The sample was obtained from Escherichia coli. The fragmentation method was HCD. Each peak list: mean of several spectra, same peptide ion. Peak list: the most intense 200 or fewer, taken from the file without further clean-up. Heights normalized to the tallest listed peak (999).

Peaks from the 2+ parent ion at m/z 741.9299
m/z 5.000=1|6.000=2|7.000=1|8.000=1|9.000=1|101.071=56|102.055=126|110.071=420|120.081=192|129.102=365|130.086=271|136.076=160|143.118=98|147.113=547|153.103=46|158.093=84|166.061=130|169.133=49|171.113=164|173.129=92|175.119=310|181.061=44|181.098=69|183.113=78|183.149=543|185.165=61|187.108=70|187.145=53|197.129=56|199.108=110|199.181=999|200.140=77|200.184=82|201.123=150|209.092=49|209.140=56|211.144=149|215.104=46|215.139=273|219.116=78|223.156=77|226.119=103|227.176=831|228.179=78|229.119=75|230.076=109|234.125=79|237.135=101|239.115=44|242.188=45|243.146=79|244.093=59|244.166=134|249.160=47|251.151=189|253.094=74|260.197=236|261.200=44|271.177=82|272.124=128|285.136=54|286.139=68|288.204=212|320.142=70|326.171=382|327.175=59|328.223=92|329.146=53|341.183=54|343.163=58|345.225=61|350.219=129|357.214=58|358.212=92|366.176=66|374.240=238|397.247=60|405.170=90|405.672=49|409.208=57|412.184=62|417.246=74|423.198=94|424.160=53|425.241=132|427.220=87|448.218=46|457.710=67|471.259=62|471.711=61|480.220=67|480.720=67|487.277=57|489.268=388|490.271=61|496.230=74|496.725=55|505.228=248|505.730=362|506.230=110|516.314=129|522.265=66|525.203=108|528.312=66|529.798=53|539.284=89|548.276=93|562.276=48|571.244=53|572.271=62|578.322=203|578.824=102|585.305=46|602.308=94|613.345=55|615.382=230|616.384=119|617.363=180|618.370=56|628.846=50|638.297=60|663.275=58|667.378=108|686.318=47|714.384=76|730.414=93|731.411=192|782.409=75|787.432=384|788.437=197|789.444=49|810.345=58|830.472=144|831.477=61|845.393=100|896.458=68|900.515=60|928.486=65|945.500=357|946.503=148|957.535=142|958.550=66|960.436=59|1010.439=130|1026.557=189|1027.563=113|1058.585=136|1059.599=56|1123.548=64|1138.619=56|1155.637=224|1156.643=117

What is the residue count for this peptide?
13 residues.

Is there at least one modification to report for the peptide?
Yes, it carries deamidation on N10.

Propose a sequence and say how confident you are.
- LLTPIDVNKN(deam)NIK [0.98]

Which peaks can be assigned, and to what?
y1-H2O (129.10), y1-NH3 (130.09), y1 (147.11), a2 (199.18), a2 isotope (200.18), b2 (227.18), b2 isotope (228.18), y2-H2O (242.19), y2 (260.20), y2 isotope (261.20), int. PID (326.17), int. PID isotope (327.18), b3 (328.22), int. DVN (329.15), int. N(deam)NI (343.16), y3-NH3 (357.21), y3 (374.24), int. PIDV (425.24), int. TPID (427.22), y4-H2O (471.26), y4 (489.27), y4 isotope (490.27), y9++ (529.80), int. PIDVN (539.28), y10++ (578.32), y10++ isotope (578.82), y5 (617.36), y5 isotope (618.37), y11++ (628.85), int. PIDVNK (667.38), y6-NH3 (714.38), y6 (731.41), y7 (830.47), y7 isotope (831.48), y8 (945.50), y8 isotope (946.50), y9 (1058.59), y9 isotope (1059.60), y10-NH3 (1138.62), y10 (1155.64), y10 isotope (1156.64)

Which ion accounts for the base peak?
Peak m/z 199.181 -> a2: the first 2 residues (LL), charge 1+, minus CO.

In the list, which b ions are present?
b2 and b3.

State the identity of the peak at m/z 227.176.
m/z 227.176 is b2: the first 2 residues (LL), charge 1+.